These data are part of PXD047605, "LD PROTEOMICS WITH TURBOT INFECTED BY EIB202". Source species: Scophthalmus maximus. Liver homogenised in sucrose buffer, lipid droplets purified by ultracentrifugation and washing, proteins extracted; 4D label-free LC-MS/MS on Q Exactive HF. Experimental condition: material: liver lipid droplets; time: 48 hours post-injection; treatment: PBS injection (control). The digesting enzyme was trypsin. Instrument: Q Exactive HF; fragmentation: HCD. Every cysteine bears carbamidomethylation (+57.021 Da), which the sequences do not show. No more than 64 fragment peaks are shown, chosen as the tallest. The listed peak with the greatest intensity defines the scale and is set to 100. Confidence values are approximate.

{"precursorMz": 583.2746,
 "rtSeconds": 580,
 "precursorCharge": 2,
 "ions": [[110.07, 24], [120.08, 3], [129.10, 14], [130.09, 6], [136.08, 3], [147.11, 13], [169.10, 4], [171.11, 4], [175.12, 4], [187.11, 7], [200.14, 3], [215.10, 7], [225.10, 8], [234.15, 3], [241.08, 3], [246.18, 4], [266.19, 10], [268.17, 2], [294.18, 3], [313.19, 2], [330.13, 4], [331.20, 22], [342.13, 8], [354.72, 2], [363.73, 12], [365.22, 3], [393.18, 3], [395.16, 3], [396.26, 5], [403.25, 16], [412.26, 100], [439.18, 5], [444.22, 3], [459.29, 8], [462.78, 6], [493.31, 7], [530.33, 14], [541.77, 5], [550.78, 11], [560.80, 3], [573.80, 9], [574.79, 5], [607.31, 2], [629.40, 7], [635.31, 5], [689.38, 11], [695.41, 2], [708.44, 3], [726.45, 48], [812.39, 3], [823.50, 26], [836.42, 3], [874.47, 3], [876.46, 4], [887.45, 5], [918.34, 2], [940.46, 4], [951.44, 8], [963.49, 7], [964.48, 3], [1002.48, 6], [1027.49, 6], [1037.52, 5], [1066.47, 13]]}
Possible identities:
1. VDDM(+15.99)SQDIVK | 90%
Mods: oxidation on M4
Formula: C47H80N12O20S
Monoisotopic mass: 1164.5333 Da
Explained intensity: 18%
Bond coverage: 6 of 9
Measured neutral mass: 1164.535 Da
Matched peaks:
- 129.10: y1-H2O
- 130.09: y1-NH3
- 147.11: y1
- 187.11: a2
- 215.10: b2
- 246.18: y2
- 330.13: b3
- 689.38: y6
- 836.42: y7
- 887.45: y8-CH4SO
- 951.44: y8
- 1002.48: y9-CH4SO
- 1066.47: y9